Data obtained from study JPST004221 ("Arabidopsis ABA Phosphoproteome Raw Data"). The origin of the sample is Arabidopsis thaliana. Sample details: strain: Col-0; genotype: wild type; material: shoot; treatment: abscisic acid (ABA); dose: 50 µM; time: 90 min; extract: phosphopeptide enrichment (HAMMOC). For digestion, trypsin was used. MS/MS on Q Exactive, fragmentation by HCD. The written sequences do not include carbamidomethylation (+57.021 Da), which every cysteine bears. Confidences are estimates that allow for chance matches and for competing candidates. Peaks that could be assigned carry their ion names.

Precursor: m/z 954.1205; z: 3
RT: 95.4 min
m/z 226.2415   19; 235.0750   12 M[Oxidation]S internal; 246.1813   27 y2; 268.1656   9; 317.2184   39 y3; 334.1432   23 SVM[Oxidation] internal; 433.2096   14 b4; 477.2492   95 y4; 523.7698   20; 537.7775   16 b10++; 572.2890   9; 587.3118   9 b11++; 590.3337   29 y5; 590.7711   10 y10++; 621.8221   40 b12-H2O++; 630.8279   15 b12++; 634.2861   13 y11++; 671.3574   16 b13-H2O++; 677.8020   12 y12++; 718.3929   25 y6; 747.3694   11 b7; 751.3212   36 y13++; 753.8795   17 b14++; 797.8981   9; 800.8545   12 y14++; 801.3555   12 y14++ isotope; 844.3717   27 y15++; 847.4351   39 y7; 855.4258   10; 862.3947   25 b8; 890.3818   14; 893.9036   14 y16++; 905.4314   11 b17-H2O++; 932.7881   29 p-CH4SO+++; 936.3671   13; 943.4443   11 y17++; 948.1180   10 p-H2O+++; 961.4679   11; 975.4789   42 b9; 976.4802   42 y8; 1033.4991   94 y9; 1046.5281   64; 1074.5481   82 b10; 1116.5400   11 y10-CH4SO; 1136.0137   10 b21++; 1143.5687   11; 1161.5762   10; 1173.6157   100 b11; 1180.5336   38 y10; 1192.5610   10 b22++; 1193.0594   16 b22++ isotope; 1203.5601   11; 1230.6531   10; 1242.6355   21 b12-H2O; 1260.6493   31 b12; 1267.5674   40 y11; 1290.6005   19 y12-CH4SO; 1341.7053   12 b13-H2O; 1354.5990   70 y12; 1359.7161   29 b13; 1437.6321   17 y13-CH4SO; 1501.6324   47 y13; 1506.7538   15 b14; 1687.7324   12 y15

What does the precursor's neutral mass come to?
Neutral mass = 3 × (m/z − 1.00728) = 2859.340 Da.

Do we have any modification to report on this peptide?
Yes, the peptide has oxidation on M14 and oxidation on M17.

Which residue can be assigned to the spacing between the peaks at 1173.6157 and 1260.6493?
The two peaks differ by 87.0336; this matches serine (S), residue mass 87.0320.

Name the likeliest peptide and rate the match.
LGFDEGKDIVVSVM[Oxidation]SSM[Oxidation]GEEQICAVK
Confidence in the match: 0.99

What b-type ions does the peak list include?
b4, b7, b8, b9, b10, b11, b12, b13, b14, b21 and b22.

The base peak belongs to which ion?
m/z 1173.6157 is labelled b11, which refers to the first 11 residues (LGFDEGKDIVV), charge 1+.